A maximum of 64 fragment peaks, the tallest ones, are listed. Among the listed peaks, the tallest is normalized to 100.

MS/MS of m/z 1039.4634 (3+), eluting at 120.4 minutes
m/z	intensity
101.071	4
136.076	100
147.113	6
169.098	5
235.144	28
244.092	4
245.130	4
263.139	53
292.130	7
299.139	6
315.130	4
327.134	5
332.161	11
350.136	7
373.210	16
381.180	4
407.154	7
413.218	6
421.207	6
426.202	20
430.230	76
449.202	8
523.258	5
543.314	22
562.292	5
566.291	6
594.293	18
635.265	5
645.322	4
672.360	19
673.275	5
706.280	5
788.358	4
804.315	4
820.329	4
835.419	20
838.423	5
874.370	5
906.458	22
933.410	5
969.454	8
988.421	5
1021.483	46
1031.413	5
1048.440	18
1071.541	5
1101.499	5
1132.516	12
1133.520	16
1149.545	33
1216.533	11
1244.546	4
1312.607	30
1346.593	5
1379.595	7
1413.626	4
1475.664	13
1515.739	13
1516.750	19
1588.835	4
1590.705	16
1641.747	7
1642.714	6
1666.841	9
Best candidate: VYYPAPFMTNDNLDYYQDAYEIGPEK
Conf.: 0.99
Mods: none
Chemical formula: C144H198N30O46S
Calculated monoisotopic mass: 3115.3797 Da
Intensity explained: 78%
Backbone bonds with an ion: 19 of 25
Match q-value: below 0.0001
Observed mass: 3115.368 Da
What each peak is: immonium Q = 101.071, immonium Y = 136.076, y1+ = 147.113, int PA = 169.098, a2+ = 235.144, int QD = 244.092, b2-H2O+ = 245.130, b2+ = 263.139, int YQ = 292.130, int YY-CO = 299.139, int QDA = 315.130, int YY = 327.134, int YPA = 332.161, int DAY = 350.136, y3+ = 373.210, int YQD = 407.154, int PAPF = 413.218, b3+ = 426.202, y4+ = 430.230, b4+ = 523.258, y5+ = 543.314, b5+ = 594.293, y6+ = 672.360, y7+ = 835.419, b7+ = 838.423, y8+ = 906.458, b8+ = 969.454, y9+ = 1021.483, y10-NH3+ = 1132.516, y10-NH3+ iso1 = 1133.520, y10+ = 1149.545, y11+ = 1312.607, b12+ = 1413.626, y12+ = 1475.664, y13+ = 1590.705, b14+ = 1641.747

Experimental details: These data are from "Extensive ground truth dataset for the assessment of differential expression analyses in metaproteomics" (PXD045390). Enzyme used for proteolysis: trypsin. Acquisition: HCD on Orbitrap Exploris 480.